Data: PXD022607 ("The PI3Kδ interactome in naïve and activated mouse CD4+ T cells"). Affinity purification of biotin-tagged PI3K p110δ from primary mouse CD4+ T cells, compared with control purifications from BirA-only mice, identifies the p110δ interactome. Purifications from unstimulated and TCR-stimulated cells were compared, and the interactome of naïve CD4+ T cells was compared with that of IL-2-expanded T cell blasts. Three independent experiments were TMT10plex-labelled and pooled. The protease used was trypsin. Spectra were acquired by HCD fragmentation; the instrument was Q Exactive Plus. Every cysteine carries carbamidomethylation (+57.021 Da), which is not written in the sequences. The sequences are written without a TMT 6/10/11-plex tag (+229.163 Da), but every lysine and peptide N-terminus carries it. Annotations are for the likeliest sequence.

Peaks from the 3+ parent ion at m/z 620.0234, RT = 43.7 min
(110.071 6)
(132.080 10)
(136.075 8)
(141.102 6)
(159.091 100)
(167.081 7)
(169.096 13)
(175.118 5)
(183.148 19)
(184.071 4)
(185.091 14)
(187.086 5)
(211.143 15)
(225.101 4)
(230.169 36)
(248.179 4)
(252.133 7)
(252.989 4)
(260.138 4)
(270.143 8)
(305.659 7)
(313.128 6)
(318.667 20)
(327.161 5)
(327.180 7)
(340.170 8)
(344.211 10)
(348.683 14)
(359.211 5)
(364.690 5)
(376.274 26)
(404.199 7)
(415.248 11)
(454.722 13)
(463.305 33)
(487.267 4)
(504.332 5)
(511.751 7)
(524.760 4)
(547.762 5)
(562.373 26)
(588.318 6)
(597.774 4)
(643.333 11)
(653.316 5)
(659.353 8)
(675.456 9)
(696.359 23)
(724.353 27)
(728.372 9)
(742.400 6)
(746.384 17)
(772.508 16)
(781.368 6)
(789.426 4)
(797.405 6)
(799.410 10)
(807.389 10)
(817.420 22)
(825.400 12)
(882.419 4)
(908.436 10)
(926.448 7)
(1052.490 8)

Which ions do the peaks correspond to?
376.274 [y1] | 463.305 [y2] | 562.373 [y3] | 675.456 [y4] | 772.508 [y5] | 359.211 [b1] | 487.267 [b2] | 588.318 [b3] | 659.353 [b4] | 746.384 [b5] | 817.420 [b6] | 728.372 [b5-H2O] | 799.410 [b6-H2O] | 789.426 [a6] | 252.133 [PAT-H2O internal] | 270.143 [PAT internal] | 230.169 [cleaved tag]

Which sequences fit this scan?
EQTASAPATPLVSK
ID confidence: 99%
Other possibilities: none in contention

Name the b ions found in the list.
b1, b2, b3, b4, b5 and b6.

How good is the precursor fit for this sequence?
Referenced to the computed m/z of 620.0277, the error is -7.0 ppm.

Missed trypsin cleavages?
None were missed.